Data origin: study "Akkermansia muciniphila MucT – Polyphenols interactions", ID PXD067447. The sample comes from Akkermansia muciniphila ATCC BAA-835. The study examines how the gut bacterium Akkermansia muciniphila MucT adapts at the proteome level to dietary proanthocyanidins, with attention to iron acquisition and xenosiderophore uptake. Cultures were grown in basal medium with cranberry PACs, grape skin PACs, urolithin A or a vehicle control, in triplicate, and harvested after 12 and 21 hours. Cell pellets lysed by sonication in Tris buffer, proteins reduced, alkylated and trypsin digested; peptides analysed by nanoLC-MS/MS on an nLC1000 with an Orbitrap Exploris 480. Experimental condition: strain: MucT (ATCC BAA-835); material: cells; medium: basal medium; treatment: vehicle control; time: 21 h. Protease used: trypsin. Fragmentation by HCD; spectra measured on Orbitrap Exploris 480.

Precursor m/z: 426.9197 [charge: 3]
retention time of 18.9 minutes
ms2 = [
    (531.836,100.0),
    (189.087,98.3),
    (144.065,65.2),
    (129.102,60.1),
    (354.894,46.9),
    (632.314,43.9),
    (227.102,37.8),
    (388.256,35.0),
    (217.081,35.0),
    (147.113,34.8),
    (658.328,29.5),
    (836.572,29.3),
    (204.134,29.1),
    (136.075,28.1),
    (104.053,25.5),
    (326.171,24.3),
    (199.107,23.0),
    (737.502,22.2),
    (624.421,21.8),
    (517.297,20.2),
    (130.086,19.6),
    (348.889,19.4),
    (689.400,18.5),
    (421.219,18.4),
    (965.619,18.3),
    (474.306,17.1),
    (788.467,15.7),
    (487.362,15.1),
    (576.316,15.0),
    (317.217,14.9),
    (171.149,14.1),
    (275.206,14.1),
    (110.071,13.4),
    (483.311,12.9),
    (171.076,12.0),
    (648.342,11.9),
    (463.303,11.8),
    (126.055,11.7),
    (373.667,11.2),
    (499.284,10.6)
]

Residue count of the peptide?
Peptide length = 11 residues.

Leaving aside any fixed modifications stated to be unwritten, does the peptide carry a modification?
No, none to report.

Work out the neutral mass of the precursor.
1277.737 Da = 3 × (m/z − 1.00728).

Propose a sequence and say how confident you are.
#1 DTPEVIHLVKK (very strong)

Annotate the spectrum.
110.071  imm(H)
129.102  y1-H2O
130.086  y1-NH3
147.113  y1
189.087  a2
199.107  TP internal
217.081  b2
227.102  PE internal
275.206  y2
326.171  PEV internal
354.894  y9^3
463.303  VIHL internal
474.306  y8-H2O^2
483.311  y8^2
487.362  y4
531.836  y9^2
576.316  PEVIH internal
624.421  y5
689.400  PEVIHL internal
737.502  y6
836.572  y7
965.619  y8
Further peaks fit a co-eluting peptide: YRTPNMEALGK [z=3] - y2 204.134, y3 317.217, y4 388.256, b3 421.219, y5 517.297, b5 632.314, y6 648.342